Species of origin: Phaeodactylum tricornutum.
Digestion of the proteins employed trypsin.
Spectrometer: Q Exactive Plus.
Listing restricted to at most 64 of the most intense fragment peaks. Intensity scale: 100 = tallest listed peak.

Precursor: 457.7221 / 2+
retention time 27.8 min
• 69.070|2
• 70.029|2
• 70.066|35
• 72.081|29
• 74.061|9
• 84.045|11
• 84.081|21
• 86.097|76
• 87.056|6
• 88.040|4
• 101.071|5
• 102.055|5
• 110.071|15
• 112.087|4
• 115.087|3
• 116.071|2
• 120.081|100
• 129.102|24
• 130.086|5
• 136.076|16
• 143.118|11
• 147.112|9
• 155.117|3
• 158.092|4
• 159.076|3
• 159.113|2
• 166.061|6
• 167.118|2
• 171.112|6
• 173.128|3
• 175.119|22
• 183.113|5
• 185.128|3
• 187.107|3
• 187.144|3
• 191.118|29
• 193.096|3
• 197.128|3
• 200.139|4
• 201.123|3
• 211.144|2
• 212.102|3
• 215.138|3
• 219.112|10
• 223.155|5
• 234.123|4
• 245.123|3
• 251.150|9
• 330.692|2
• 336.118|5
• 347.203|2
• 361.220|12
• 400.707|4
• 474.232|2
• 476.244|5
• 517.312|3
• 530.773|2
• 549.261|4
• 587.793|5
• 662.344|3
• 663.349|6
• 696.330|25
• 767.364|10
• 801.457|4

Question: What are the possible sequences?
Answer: FAGYDVSR, probability 99%

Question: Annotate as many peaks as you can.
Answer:
- imm F, 120.081
- imm V, 72.081
- a2, 191.118
- y6, 696.330
- y1, 175.119
- imm Y, 136.076
- y3, 361.220
- b2, 219.112
- y7, 767.364
- y4, 476.244
- internal GYD, 336.118
- y1-NH3, 158.092
- imm R-NH3, 112.087
- imm D, 88.040
- internal VS, 187.107
- y2-NH3, 245.123
- internal VS-CO, 159.113

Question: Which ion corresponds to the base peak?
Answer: m/z 120.081 is imm F: the immonium ion of phenylalanine.